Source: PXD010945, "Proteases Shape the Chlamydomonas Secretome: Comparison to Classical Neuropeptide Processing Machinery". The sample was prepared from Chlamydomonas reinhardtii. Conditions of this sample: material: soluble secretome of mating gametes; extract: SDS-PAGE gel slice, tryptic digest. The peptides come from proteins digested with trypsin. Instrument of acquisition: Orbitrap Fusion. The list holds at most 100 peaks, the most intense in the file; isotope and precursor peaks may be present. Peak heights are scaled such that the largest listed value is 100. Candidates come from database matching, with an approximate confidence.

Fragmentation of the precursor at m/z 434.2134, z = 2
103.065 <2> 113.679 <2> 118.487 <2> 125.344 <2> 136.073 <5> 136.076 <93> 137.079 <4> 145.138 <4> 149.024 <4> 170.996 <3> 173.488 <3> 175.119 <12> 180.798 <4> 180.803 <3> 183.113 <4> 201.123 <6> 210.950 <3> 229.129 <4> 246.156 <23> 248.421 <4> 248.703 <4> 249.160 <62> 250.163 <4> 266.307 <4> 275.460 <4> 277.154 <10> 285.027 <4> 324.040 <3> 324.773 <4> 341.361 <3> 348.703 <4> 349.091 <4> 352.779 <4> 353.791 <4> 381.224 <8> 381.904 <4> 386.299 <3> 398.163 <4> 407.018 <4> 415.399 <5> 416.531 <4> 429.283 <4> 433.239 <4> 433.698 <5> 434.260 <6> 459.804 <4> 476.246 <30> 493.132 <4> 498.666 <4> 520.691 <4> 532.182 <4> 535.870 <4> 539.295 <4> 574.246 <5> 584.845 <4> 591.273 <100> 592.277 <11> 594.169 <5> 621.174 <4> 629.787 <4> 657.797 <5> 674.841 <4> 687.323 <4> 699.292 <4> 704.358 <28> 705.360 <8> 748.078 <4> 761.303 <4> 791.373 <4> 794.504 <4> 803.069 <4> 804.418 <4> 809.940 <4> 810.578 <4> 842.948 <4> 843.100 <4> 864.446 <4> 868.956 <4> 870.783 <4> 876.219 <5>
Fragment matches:
136.08,imm. Y
137.08,imm. Y M+1
175.12,y1
229.13,y2-NH3
246.16,y2
249.16,a2
250.16,a2 M+1
277.15,b2
476.25,y4
574.25,y5-NH3
591.27,y5
592.28,y5 M+1
687.32,y6-NH3
704.36,y6
705.36,y6 M+1
Rank 1: YLDTEAR
Conf.: confident
Mods: none
Error: -1.3 ppm
Explained intensity: 61%
Backbone bonds with an ion: 5 of 6
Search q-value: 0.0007
From protein: Calcineurin-like phosphoesterase domain-containing protein (CHLRE_03g185200v5, A8IRJ2)
Location: 166-172
Neutral mass: 866.412 Da
Order taken from the database: T4-E5